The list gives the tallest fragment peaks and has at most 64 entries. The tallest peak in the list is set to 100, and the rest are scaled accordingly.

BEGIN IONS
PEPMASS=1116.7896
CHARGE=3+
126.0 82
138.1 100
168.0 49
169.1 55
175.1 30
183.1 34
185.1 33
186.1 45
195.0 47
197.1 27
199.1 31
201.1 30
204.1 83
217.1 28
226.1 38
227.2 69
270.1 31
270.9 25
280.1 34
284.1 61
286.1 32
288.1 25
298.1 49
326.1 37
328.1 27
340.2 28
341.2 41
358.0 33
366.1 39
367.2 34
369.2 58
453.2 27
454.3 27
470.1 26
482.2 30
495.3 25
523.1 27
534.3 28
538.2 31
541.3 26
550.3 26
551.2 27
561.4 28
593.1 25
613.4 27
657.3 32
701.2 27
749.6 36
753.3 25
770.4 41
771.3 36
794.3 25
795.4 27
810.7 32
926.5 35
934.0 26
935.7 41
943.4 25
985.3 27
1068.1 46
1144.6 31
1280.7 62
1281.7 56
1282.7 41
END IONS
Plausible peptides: not identified
Neutral mass: 3347.347 Da

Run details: organism=Mus musculus. The mass spectrometer was Orbitrap Fusion Lumos. Fragments were measured at unit resolution, so match them within 0.5 m/z.